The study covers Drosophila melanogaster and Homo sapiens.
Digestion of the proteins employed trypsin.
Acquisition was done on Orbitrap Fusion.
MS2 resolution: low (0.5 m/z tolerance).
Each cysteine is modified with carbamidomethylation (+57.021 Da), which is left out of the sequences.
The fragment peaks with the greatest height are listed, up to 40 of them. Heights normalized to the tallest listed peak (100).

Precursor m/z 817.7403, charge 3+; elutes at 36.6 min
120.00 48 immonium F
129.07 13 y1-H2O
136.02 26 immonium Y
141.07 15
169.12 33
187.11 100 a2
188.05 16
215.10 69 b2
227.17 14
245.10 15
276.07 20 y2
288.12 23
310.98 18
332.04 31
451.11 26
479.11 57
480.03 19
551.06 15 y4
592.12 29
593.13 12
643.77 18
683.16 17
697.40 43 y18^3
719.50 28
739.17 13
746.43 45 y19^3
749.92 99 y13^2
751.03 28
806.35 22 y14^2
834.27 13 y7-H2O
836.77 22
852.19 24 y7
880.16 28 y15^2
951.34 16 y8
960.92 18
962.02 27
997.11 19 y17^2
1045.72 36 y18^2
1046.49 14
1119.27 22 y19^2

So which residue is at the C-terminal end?
K = lysine.

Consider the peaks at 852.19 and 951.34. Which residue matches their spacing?
With a residue mass of 99.07, valine (V) matches the gap of 99.15.

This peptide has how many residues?
The peptide has 21 residues.

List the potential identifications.
TIFPAYFIPELAHVVAMCDEK
Assignment confidence: confident, 99%

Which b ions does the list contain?
b2.

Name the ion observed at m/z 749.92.
m/z 749.92 represents y13^2, namely the last 13 residues (PELAHVVAMCDEK), charge 2+.